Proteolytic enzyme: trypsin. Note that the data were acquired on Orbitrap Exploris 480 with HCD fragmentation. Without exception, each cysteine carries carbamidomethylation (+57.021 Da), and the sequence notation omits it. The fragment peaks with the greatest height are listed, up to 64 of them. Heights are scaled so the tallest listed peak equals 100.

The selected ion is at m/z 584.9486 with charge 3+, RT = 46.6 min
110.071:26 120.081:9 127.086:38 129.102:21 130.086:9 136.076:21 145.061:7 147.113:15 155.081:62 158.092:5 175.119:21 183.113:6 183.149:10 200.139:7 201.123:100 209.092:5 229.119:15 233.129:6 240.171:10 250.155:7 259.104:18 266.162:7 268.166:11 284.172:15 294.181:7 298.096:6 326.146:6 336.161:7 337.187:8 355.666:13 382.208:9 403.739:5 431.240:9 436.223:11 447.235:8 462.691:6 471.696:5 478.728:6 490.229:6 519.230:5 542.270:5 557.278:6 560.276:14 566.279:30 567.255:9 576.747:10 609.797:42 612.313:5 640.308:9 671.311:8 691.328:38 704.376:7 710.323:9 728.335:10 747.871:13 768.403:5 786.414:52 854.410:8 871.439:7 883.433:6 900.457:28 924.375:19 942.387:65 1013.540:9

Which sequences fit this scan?
SGNLYSPYPEEANRR
Posterior probability: 0.99
Next best: none in contention

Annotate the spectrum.
- 175.119: y1
- 871.439: y7
- 436.223: y7++
- 566.279: y9++
- 609.797: y10++
- 691.328: y11++
- 747.871: y12++
- 145.061: b2
- 259.104: b3
- 158.092: y1-NH3
- 854.410: y7-NH3
- 557.278: y9-H2O++
- 136.076: immonium Y

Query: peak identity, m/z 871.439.
It is y7 at m/z 871.439: the last 7 residues (PEEANRR), charge 1+.

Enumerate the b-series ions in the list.
b2 and b3.

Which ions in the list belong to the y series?
y1, y7, y9, y10, y11 and y12.

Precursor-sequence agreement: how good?
The computed m/z is 584.9482; the error is therefore +0.7 ppm.